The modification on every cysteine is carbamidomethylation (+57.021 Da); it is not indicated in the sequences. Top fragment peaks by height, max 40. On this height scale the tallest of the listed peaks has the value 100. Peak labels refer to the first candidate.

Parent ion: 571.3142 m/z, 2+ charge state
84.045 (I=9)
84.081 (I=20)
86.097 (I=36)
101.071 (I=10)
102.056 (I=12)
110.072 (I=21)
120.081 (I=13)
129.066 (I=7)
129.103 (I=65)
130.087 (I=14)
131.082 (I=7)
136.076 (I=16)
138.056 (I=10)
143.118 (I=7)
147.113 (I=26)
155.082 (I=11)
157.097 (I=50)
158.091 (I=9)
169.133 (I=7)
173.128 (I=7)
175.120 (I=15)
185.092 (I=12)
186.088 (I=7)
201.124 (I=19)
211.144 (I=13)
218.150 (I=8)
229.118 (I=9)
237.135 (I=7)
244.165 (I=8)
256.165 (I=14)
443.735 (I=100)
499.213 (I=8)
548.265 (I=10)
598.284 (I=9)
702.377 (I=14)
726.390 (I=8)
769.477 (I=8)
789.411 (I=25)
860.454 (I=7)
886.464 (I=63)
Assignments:
147.113 y1 +K
218.150 y2 +A
702.377 y7
789.411 y8 +S
886.464 y9 +P
443.735 y9++
157.097 b2 +GV
256.165 b3 +V
130.087 y1-NH3
201.124 y2-NH3
129.103 a2
185.092 int. PS
499.213 int. PSGEQ
598.284 int. PSGEQV
84.045 imm E-H2O
84.081 imm K-NH3
101.071 imm Q
102.056 imm E
Top candidate: GVVPSGEQVAAK
Probability correct: 99%
Mods: none
Chemical formula: C49H84N14O17
Theoretical neutral mass: 1140.6139 Da
Error: -0.0 ppm
Explained intensity: 66%
Protein match: SGF29 C-terminal domain-containing protein (Esi_0021_0150, D7FR05)
Protein positions: 128-139
Organism: Ectocarpus siliculosus
Precursor neutral mass: 1140.614 Da
Order taken from the database: G1-V2, G6-A10

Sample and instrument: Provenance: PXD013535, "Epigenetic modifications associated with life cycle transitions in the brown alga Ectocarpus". Species: Ectocarpus siliculosus. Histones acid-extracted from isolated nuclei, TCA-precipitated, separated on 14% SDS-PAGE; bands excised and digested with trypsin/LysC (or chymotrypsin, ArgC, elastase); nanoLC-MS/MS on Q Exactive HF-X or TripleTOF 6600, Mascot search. Sample details: strain: Ec32; material: histones from isolated nuclei; extract: acid-extracted histones, SDS-PAGE gel band, protease digest. Proteolytic enzyme: trypsin. Which instrument and fragmentation? Q Exactive HF-X and HCD.